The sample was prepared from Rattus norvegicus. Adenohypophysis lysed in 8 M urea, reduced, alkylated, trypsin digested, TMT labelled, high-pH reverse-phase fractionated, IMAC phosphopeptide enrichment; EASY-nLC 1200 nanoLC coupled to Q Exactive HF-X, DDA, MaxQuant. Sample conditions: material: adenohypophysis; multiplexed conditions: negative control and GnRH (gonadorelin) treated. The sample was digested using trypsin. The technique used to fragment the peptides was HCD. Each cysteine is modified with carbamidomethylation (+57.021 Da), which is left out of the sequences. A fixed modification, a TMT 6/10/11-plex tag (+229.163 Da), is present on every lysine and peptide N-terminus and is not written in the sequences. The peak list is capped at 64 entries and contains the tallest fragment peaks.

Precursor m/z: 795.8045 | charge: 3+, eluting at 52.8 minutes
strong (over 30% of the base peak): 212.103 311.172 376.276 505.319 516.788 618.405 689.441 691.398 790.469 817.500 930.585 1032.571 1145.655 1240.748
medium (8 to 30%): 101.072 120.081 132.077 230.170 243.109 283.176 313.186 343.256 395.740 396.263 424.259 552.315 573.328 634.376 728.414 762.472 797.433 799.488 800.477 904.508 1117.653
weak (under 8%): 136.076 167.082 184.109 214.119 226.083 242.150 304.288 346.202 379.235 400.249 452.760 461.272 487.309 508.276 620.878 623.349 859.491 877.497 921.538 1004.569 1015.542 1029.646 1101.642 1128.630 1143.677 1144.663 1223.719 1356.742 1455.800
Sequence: LYQGVNQLPNVIQALEK, probability 0.99
Elemental formula: C103[13C]8H183N25[15N]2O30 | Intensity explained: 81% | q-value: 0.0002 | From protein: DNA mismatch repair protein (Msh2, F7FQ51) | Protein positions: 407-423
Fragment annotation: 101.072 is immonium Q, 136.076 is immonium Y, 184.109 is int(PN-28), 212.103 is int(PN), 214.119 is int(VN), 230.170 is whole tag, 242.150 is int(QL), 243.109 is int(NQ), 311.172 is int(PNV), 313.186 is int(IQA), 343.256 is b1, 376.276 is y1, 400.249 is y5-18(2+), 424.259 is int(LPNV), 487.309 is y2-18, 505.319 is y2, 552.315 is int(PNVIQ), 618.405 is y3, 620.878 is y9(2+), 623.349 is int(PNVIQA), 634.376 is b3, 689.441 is y4, 691.398 is b4, 762.472 is a5, 790.469 is b5, 799.488 is y5-18, 800.477 is y5-17, 817.500 is y5, 904.508 is b6, 930.585 is y6, 1004.569 is a7, 1015.542 is b7-17, 1029.646 is y7, 1032.571 is b7, 1117.653 is a8, 1128.630 is b8-17, 1145.655 is b8, 1223.719 is y9-17, 1240.748 is y9, 1356.742 is b10